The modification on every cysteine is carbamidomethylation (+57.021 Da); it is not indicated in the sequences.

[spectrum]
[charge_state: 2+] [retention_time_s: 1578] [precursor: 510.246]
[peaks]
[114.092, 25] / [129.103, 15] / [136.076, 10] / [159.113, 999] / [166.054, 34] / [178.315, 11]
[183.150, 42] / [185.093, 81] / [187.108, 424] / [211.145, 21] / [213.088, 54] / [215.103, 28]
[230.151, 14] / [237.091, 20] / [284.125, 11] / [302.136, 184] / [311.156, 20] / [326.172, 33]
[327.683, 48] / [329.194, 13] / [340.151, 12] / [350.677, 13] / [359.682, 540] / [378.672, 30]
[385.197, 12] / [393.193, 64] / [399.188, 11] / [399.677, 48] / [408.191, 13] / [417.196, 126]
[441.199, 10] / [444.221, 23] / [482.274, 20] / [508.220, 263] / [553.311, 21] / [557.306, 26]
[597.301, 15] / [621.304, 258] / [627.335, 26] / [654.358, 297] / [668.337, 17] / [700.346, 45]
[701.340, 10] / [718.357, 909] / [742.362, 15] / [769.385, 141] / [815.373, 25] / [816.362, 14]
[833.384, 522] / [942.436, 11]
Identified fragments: y1 +M(ox) (166.054) | y2 +A (237.091) | y3 +R (393.193) | y4 +D (508.220) | y5 +L (621.304) | y5^2 (311.156) | y6 +P (718.357) | y6^2 (359.682) | y7 +D (833.384) | y7^2 (417.196) | b2 +SV (187.108) | b3 +D (302.136) | b4 +P (399.188) | y3-64 (329.194) | y4-64 (444.221) | y5-64 (557.306) | y6-64 (654.358) | y6-18 (700.346) | y6-64^2 (327.683) | y6-18^2 (350.677) | y7-64 (769.385) | y7-18 (815.373) | y7-17 (816.362) | y7-64^2 (385.197) | y7-18^2 (408.191) | b3-18 (284.125) | a2 (159.113) | int. PL-28 (183.150) | int. DP-28 (185.093) | int. PL (211.145) | int. DP (213.088) | int. VD (215.103) | int. DPL (326.172) | int. DPLD (441.199) | int. PLDR (482.274) | int. PLDRA (553.311)
Candidate sequences:
* SVDPLDRAM(ox) - 0.99
Formula: C41H70N12O16S
Matched intensity: 95%
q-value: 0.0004
Measured neutral mass: 1018.477 Da
Residues the ladder does not order: S1-V2

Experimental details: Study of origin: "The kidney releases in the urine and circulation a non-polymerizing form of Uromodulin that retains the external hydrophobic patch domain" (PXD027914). The sample was prepared from Homo sapiens. Experimental condition: method: Orbitrap Fusion Lumos, chymotrypsin digest, EThcD. The digestion used chymotrypsin. Fragmented using HCD.